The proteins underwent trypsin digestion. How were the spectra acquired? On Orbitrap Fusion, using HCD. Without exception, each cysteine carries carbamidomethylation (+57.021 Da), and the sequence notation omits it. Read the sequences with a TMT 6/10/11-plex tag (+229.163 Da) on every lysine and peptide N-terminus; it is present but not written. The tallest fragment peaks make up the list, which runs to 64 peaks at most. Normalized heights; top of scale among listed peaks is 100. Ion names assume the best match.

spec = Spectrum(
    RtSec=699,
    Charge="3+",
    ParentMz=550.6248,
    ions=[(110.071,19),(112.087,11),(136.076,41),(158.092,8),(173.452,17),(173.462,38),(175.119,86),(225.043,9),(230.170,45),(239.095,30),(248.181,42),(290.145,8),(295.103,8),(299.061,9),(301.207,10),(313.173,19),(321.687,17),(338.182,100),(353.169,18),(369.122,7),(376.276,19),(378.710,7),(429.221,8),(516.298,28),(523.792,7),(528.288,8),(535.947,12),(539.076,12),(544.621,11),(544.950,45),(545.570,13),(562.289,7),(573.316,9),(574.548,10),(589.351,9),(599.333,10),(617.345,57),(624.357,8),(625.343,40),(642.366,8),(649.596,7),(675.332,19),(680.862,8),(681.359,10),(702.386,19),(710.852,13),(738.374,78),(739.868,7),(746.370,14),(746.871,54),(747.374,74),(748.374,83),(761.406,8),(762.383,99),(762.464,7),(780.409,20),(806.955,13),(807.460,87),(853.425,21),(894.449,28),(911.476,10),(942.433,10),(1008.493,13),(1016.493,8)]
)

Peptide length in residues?
12 amino acid residues.

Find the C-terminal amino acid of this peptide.
Arginine [R].

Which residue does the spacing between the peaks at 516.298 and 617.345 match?
Observed 101.047, residue mass 101.048, matched to threonine (T).

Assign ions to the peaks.
| m/z | ion |
|---|---|
| 112.087 | imm(R-NH3) |
| 136.076 | imm(Y) |
| 158.092 | y1-NH3 |
| 175.119 | y1 |
| 230.170 | whole tag |
| 290.145 | y2 |
| 301.207 | b1 |
| 313.173 | y5-NH3²⁺ |
| 321.687 | y5²⁺ |
| 378.710 | y6²⁺ |
| 429.221 | y3-NH3 |
| 516.298 | b3 |
| 528.288 | y4-NH3 |
| 544.621 | precursor-H2O³⁺ |
| 544.950 | precursor-NH3³⁺ |
| 589.351 | a4 |
| 599.333 | b4-H2O |
| 617.345 | b4 |
| 624.357 | y5-H2O |
| 625.343 | y5-NH3 |
| 642.366 | y5 |
| 675.332 | y11²⁺ |
| 680.862 | b10²⁺ |
| 681.359 | b10²⁺ 13C |
| 738.374 | b11²⁺ |
| 780.409 | b5 |
| 853.425 | y7-NH3 |
| 894.449 | b6 |
| 1008.493 | b7 |
| 1016.493 | y8-NH3 |

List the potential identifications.
ASQTYNNPVRDR
ID confidence: 0.99
Also possible: none close

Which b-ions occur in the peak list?
b1, b3, b4, b5, b6, b7, b10 and b11.

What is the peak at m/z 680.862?
The peak at m/z 680.862 belongs to b10²⁺, i.e. the first 10 residues (ASQTYNNPVR), charge 2+.

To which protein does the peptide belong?
Dynein axonemal intermediate chain 1 (DNAI1, Q9UI46), residues 198 to 209.